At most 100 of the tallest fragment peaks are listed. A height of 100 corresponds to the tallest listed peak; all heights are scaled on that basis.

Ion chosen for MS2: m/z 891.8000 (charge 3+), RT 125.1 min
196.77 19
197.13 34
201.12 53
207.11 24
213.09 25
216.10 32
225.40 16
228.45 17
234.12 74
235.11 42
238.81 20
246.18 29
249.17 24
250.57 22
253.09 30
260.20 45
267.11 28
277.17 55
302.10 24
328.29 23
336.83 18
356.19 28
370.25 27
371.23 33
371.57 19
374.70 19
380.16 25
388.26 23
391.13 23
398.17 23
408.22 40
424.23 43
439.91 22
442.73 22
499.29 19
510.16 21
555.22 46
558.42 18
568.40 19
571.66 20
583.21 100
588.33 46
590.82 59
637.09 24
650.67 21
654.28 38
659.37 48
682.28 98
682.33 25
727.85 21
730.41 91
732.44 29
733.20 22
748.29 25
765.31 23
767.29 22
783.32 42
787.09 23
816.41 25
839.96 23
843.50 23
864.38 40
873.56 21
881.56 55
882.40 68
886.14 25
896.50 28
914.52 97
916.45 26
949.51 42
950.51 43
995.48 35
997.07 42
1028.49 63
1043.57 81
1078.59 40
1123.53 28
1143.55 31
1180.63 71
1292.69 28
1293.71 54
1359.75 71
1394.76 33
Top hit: TNDDHVTVIGAGVTLHEALAAAEQLK (99%)
Modified residues: none; Elemental formula: C115H189N33O40; Calculated monoisotopic mass: 2672.3770 Da; Mass error: +0.5 ppm; Bond coverage: 18 of 25; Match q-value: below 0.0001; Measured neutral mass: 2672.378 Da; Order taken from the database: T1-N2, D3-H5, G10-A11, G12-V13, A22-E23, L25-K26
Assigned peaks:
y_2 260.20
y_3 388.26
y_5 588.33
y_6 659.37
y_7 730.41
y_8 843.50
y_9 914.52
y_10 1043.57
y_11 1180.63
y_11++ 590.82
y_12 1293.71
y_13 1394.76
y_17++ 839.96
y_18++ 896.50
b_2 216.10
b_5 583.21
b_6 682.28
b_7 783.32
b_8 882.40
b_9 995.48
b_11 1123.53
y_3-H2O 370.25
y_3-NH3 371.23
y_4-H2O 499.29
b_7-H2O 765.31
b_8-H2O 864.38
b_14-NH3++ 682.33
a_5 555.22
a_6 654.28
prec-NH3+++ 886.14
VT internal 201.12
DH internal 253.09
HE internal 267.11

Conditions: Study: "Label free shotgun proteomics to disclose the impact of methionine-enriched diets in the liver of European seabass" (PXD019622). The sample derives from Dicentrarchus labrax. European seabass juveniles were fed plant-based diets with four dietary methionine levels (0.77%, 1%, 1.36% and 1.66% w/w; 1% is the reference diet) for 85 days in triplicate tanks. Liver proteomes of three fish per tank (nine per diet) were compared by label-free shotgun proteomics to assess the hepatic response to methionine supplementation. Sample details: material: liver; time: 85 days of feeding. Proteins were cut into peptides with trypsin. The instrument in this experiment was Q Exactive.